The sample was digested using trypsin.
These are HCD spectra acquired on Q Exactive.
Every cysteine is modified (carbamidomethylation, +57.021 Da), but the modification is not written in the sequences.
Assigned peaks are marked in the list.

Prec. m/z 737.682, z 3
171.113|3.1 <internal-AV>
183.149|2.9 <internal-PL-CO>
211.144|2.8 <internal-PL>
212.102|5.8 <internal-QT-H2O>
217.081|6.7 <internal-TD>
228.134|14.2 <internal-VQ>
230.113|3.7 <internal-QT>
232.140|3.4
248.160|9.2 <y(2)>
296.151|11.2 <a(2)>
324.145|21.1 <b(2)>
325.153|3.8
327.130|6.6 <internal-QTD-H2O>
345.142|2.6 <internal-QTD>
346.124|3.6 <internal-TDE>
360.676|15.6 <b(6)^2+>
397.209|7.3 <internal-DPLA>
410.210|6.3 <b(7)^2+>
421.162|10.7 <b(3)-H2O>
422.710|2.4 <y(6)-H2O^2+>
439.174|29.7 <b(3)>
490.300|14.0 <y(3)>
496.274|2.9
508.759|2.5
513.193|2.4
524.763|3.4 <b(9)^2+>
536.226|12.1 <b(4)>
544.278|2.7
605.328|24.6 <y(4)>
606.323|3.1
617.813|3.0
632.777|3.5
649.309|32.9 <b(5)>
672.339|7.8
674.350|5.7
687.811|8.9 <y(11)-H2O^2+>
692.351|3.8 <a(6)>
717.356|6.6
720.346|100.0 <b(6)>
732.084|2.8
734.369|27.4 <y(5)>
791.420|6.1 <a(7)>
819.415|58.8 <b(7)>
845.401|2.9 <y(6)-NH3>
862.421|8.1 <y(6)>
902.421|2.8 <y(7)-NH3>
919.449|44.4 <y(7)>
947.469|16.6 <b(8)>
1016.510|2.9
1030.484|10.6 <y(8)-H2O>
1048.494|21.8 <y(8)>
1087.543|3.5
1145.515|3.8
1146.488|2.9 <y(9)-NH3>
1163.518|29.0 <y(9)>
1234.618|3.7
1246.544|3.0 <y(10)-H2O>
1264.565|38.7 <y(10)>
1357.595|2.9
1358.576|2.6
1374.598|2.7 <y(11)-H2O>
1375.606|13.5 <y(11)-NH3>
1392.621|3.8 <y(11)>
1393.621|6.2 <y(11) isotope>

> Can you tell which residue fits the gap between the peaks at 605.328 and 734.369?
With a residue mass of 129.043, glutamate (E) matches the gap of 129.041.

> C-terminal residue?
Lysine, i.e. K.

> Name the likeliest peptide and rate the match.
* HWDPLAVQTDEGQEDK[GG]TK, 99%

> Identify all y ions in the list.
y2, y3, y4, y5, y6, y7, y8, y9, y10 and y11.